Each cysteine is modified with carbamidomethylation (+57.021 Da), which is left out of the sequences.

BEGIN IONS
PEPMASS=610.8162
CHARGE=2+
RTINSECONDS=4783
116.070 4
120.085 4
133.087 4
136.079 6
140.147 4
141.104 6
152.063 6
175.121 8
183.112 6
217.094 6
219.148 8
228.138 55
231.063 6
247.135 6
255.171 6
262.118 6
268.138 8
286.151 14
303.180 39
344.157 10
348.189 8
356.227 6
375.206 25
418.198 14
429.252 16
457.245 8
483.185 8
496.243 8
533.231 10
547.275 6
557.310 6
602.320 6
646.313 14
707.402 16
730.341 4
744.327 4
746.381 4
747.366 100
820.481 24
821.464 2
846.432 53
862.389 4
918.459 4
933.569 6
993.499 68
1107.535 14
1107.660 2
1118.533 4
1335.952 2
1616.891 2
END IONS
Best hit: INFVTLDDQR
How sure: 99%
Modified residues: none
Molecular formula: C53H85N15O18
Precursor error: -1.5 ppm
Intensity explained: 68%
Bonds covered: 9 of 9
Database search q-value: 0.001
Residues the ladder does not order: none
Peak identities: 175.121 = y1, 228.138 = b2, 231.063 = int DD, 262.118 = int NF, 286.151 = y2-NH3, 303.180 = y2, 375.206 = b3, 418.198 = y3, 457.245 = b4-NH3, 533.231 = y4, 557.310 = b5-H2O, 646.313 = y5, 730.341 = y6-NH3, 747.366 = y6, 846.432 = y7, 918.459 = b8, 993.499 = y8, 1107.535 = y9

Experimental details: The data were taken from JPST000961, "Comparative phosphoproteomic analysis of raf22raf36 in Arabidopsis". organism=Arabidopsis thaliana. Digestion enzyme: trypsin. Data acquired on TripleTOF 5600.